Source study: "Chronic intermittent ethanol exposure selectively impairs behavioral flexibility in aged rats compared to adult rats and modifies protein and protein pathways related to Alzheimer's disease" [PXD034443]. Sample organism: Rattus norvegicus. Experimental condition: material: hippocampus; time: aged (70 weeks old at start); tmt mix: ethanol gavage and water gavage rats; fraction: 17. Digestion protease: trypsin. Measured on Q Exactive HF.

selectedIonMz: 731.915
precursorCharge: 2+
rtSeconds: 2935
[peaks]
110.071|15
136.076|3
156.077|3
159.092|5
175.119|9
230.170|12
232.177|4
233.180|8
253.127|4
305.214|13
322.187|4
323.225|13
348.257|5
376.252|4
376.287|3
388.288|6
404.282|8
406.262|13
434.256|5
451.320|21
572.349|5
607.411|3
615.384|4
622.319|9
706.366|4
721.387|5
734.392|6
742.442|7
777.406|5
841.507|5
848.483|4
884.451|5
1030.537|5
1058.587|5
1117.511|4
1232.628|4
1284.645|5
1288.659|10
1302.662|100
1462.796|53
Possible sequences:
#1 (tmtpro)-AMDVYQK(tmtpro) (prob. 99%)
Modified residues: a TMTpro tag on the N-terminus and a TMTpro tag on K7; Chemical formula: C53[13C]14H109N11[15N]4O18S; Calculated mass: 1461.8147 Da; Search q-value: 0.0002; From protein: Stress-induced-phosphoprotein 1 (Stip1, O35814); Location: 447-453; Precursor neutral mass: 1461.815 Da
Ions assigned: Y immonium = 136.076; intact tag = 305.214; a1 = 348.257; b1 = 376.252; y1 = 451.320; b3 = 622.319; b4 = 721.387; y3 = 742.442; y4 = 841.507; b5 = 884.451